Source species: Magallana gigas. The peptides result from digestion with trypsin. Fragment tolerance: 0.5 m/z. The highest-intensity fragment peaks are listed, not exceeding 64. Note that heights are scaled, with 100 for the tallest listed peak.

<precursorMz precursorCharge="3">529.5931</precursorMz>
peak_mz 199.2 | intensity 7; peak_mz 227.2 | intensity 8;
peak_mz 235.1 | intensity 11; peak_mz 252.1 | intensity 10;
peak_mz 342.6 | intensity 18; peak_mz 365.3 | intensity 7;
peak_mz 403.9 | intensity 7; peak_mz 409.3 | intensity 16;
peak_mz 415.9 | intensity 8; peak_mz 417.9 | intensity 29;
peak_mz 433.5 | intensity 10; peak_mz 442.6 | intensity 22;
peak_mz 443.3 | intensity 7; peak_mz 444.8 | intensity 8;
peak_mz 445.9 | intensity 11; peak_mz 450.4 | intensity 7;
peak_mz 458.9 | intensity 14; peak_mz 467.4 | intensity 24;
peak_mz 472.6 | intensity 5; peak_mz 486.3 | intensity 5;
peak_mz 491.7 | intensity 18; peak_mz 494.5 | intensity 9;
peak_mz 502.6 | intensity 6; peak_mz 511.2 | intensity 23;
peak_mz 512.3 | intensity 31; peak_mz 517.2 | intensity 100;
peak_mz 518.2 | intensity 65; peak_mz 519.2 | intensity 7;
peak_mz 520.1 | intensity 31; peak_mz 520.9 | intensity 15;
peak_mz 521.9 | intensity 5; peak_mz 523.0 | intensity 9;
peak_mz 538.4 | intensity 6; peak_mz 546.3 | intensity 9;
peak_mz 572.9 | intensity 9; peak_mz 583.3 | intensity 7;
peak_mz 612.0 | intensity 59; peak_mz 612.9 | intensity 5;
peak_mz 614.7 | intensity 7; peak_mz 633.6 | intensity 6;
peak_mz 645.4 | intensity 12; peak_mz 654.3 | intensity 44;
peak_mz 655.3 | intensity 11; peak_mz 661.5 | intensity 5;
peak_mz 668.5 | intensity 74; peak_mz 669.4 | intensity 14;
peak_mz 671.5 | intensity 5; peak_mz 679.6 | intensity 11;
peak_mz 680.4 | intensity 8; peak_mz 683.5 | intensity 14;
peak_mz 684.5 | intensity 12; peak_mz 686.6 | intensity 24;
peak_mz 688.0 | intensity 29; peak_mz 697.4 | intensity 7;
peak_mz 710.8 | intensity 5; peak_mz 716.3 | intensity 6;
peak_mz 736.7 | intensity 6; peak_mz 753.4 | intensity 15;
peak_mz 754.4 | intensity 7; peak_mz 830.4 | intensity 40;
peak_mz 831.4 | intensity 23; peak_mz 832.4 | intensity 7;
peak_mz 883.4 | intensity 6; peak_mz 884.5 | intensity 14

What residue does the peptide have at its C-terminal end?
Arginine, symbol R.

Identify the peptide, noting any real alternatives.
NHIFGQHVANYMR
Est. probability: 0.99
Other possibilities: -

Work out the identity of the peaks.
y11 2+ = 668.5, y10 2+ = 612.0, y5 = 654.3, b4 = 512.3, b7 2+ = 417.9, b8 2+ = 467.4, y6 = 753.4, b2-NH3 or y3 2+ = 235.1, y5 isotope = 655.3, y7 2+ = 445.9, b2 = 252.1, b3 = 365.3, y4 = 583.3, b6 = 697.4, y6 isotope = 754.4, y9 2+ = 538.4

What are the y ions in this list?
y4, y5, y6, y7, y9, y10 and y11.